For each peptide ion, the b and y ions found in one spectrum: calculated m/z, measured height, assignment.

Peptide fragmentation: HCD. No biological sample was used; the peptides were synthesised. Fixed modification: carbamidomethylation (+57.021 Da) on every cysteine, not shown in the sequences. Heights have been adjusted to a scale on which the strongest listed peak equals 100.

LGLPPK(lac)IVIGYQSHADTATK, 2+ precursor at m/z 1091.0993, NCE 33
147.113 6 <y(1)+>;
171.113 4 <b(2)+>;
248.160 4 <y(2)+>;
284.197 9 <b(3)+>;
319.198 5 <y(3)+>;
420.245 17 <y(4)+>;
535.272 10 <y(5)+>;
606.309 14 <y(6)+>;
678.419 13 <b(6)+>;
743.368 7 <y(7)+>;
791.503 7 <b(7)+>;
830.400 13 <y(8)+>;
852.452 6 <y(15)++>;
890.571 4 <b(8)+>;
900.978 13 <y(16)++>;
932.004 4 <b(17)++>;
949.505 100 <y(17)++>;
958.459 9 <y(9)+>;
1121.522 9 <y(10)+>;
1178.544 43 <y(11)+>;
1291.628 27 <y(12)+>;
1390.696 27 <y(13)+>;
1503.780 10 <y(14)+>;
1800.949 15 <y(16)+>;
1898.002 3 <y(17)+>

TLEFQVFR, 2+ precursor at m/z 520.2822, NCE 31
175.119 24 <y(1)+>;
215.139 54 <b(2)+>;
322.187 16 <y(2)+>;
344.182 10 <b(3)+>;
348.695 1 <y(5)++>;
421.256 14 <y(3)+>;
469.758 1 <y(7)++>;
491.250 1 <b(4)+>;
549.314 16 <y(4)+>;
619.309 1 <b(5)+>;
696.383 47 <y(5)+>;
825.425 100 <y(6)+>;
938.509 3 <y(7)+>

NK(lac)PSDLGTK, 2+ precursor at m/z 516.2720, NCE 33
147.113 2 <y(1)+>;
248.160 2 <y(2)+>;
305.182 8 <y(3)+>;
315.166 33 <b(2)+>;
359.193 5 <y(7)++>;
412.219 1 <b(3)+>;
418.266 14 <y(4)+>;
459.251 4 <y(8)++>;
499.251 1 <b(4)+>;
533.293 4 <y(5)+>;
614.278 1 <b(5)+>;
620.325 8 <y(6)+>;
717.378 100 <y(7)+>;
727.362 1 <b(6)+>;
784.384 1 <b(7)+>;
885.431 1 <b(8)+>;
917.494 1 <y(8)+>

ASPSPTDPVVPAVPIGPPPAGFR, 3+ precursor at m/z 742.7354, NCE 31
175.119 34 <y(1)+>;
322.679 20 <y(6)++>;
343.161 13 <b(4)+>;
371.206 45 <y(7)++>;
399.716 12 <y(8)++>;
440.214 1 <b(5)+>;
456.259 20 <y(9)++>;
504.785 34 <y(10)++>;
547.299 11 <y(5)+>;
638.364 2 <y(13)++>;
644.352 27 <y(6)+>;
656.289 12 <b(7)+>;
741.404 41 <y(7)+>;
798.426 100 <y(8)+>;
852.410 6 <b(9)+>;
911.510 13 <y(9)+>;
951.478 10 <b(10)+>;
1008.562 83 <y(10)+>;
1119.568 28 <b(12)+>;
1218.636 16 <b(13)+>;
1275.721 9 <y(13)+>;
1485.795 3 <b(16)+>;
1905.012 7 <b(21)+>

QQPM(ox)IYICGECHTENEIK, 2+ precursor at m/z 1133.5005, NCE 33
147.113 61 <y(1)+>;
257.124 82 <b(2)+>;
260.197 57 <y(2)+>;
503.282 78 <y(4)+>;
733.373 69 <y(6)+>;
870.432 48 <y(7)+>;
1030.462 100 <y(8)+>

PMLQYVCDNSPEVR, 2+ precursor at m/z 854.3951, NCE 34
175.119 31 <y(1)+>;
229.101 89 <b(2)+>;
274.187 25 <y(2)+>;
342.185 36 <b(3)+>;
403.230 1 <y(3)+>;
470.243 27 <b(4)+>;
488.711 2 <y(8)++>;
500.283 20 <y(4)+>;
587.315 11 <y(5)+>;
633.307 14 <b(5)+>;
701.358 44 <y(6)+>;
732.375 21 <b(6)+>;
816.385 17 <y(7)+>;
976.415 89 <y(8)+>;
1075.484 78 <y(9)+>;
1208.507 2 <b(10)+>;
1238.547 100 <y(10)+>;
1366.606 47 <y(11)+>;
1479.690 36 <y(12)+>;
1610.730 8 <y(13)+>

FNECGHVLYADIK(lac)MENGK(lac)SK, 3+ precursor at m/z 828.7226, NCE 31
147.113 20 <y(1)+>;
234.145 25 <y(2)+>;
246.145 2 <y(4)++>;
262.119 23 <b(2)+>;
391.161 5 <b(3)+>;
422.674 1 <b(7)++>;
433.208 5 <y(7)++>;
434.261 11 <y(3)+>;
491.282 25 <y(4)+>;
533.266 14 <y(8)++>;
551.192 1 <b(4)+>;
589.808 7 <y(9)++>;
605.325 33 <y(5)+>;
608.213 2 <b(5)+>;
647.321 2 <y(10)++>;
653.780 1 <b(11)++>;
734.368 65 <y(6)+>;
820.914 11 <y(13)++>;
865.408 100 <y(7)+>;
870.448 2 <y(14)++>;
875.900 5 <b(14)++>;
1065.525 60 <y(8)+>;
1169.046 1 <y(19)++>;
1178.609 4 <y(9)+>;
1293.635 9 <y(10)+>;
1364.673 2 <y(11)+>;
1527.736 1 <y(12)+>;
1640.820 1 <y(13)+>;
1739.888 1 <y(14)+>

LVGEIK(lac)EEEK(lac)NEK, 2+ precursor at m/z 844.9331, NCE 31
147.113 21 <y(1)+>;
213.160 71 <b(2)+>;
270.181 32 <b(3)+>;
276.155 16 <y(2)+>;
390.198 28 <y(3)+>;
399.224 79 <b(4)+>;
489.225 1 <y(7)++>;
512.308 3 <b(5)+>;
589.283 14 <y(8)++>;
590.314 32 <y(4)+>;
645.825 18 <y(9)++>;
712.424 5 <b(6)+>;
719.357 31 <y(5)+>;
738.857 2 <y(11)++>;
788.391 11 <y(12)++>;
841.467 1 <b(7)+>;
848.400 46 <y(6)+>;
970.509 1 <b(8)+>;
977.442 98 <y(7)+>;
1099.552 1 <b(9)+>;
1177.558 100 <y(8)+>;
1290.642 47 <y(9)+>;
1413.711 1 <b(11)+>;
1419.685 7 <y(10)+>;
1476.706 41 <y(11)+>;
1575.775 5 <y(12)+>

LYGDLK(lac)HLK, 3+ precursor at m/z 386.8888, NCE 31
147.113 62 <y(1)+>;
199.132 1 <y(3)++>;
260.197 30 <y(2)+>;
277.155 7 <b(2)+>;
299.190 1 <y(4)++>;
355.732 35 <y(5)++>;
397.256 42 <y(3)+>;
413.245 24 <y(6)++>;
441.756 100 <y(7)++>;
449.203 4 <b(4)+>;
450.235 2 <b(7)++>;
523.287 65 <y(8)++>;
562.287 1 <b(5)+>;
597.372 48 <y(4)+>;
710.456 25 <y(5)+>;
762.403 1 <b(6)+>;
825.483 22 <y(6)+>;
882.504 48 <y(7)+>;
899.462 4 <b(7)+>

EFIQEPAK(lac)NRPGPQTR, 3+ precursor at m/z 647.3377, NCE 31
175.119 3 <y(1)+>;
276.167 1 <y(2)+>;
277.118 11 <b(2)+>;
328.180 1 <y(6)++>;
390.202 1 <b(3)+>;
404.225 1 <y(3)+>;
406.230 1 <y(7)++>;
463.252 1 <y(8)++>;
501.278 1 <y(4)+>;
518.261 1 <b(4)+>;
558.299 1 <y(5)+>;
563.310 1 <y(9)++>;
565.280 1 <b(9)++>;
598.828 1 <y(10)++>;
647.355 100 <y(11)++>;
655.352 3 <y(6)+>;
711.876 14 <y(12)++>;
768.894 1 <b(13)++>;
775.905 23 <y(13)++>;
811.453 1 <y(7)+>;
815.393 1 <b(7)+>;
832.447 10 <y(14)++>;
905.982 1 <y(15)++>;
1285.654 1 <b(10)+>